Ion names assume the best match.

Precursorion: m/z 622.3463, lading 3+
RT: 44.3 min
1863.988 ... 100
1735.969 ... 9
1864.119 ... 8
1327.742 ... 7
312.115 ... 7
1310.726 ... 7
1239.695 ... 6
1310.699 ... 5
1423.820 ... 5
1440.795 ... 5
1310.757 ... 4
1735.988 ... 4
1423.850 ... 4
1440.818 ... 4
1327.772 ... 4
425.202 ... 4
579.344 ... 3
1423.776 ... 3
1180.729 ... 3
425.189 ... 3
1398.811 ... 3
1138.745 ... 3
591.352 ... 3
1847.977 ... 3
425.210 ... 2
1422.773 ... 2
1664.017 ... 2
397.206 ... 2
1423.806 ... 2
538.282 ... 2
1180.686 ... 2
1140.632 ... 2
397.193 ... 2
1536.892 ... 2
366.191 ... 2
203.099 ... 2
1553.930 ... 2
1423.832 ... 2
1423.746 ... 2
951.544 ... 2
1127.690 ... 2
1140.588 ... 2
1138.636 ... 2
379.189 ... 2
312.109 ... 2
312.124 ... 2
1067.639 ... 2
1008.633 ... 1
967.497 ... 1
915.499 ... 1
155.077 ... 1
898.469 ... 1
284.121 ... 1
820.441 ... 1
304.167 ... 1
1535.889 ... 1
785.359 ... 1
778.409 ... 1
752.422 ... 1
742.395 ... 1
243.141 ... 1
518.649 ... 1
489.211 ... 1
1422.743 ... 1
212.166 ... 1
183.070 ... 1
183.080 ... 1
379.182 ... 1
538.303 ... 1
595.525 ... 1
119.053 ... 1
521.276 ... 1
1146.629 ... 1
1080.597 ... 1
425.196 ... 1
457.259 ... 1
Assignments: 304.167 y2+ | 915.499 y7+ | 579.344 y9++ | 1327.742 y11+ | 1440.818 y12+ | 1553.930 y13+ | 518.649 y13+++ | 183.080 b2+ | 312.115 b3+ | 425.202 b4+ | 538.282 b5+ | 742.395 y6-NH3+ | 898.469 y7-NH3+ | 1140.632 y9-NH3+ | 1239.695 y10-NH3+ | 1310.726 y11-NH3+ | 1422.773 y12-H2O+ | 1423.806 y12-NH3+ | 1535.889 y13-H2O+ | 1536.892 y13-NH3+ | 1735.988 y15-H2O+ | 521.276 b5-NH3+ | 155.077 a2+ | 284.121 a3+ | 397.206 a4+ | 1423.776 y12-H2O+ M+1
Best match: [-17.0265]-QAELLAVIERLGRERE 90%
Chemical formula: C80H137N25O26
Monoisotopic mass: 1864.0167 Da
Precursor error: +0.2 ppm
Share of listed intensity explained: 26%
Cleavages seen: 7 of 15
Organism: Homo sapiens
Observed mass: 1864.017 Da
Order taken from the database: Q1-A2, A6-V7, I8-E9, R10-E14, R15-E16

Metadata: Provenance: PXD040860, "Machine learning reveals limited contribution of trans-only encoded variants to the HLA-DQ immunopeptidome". The specimen is from Homo sapiens. The sample: run type: fraction series; strain: IHW09013; material: HLA-homozygous B lymphoblastoid cells; medium: RPMI with 15% fetal bovine serum and sodium pyruvate; extract: HLA-DQ-bound peptides (SPVL3 antibody affinity eluate); fraction: RP-HPLC fraction 26. The samples were not digested with a protease. Spectra from TripleTOF 5600.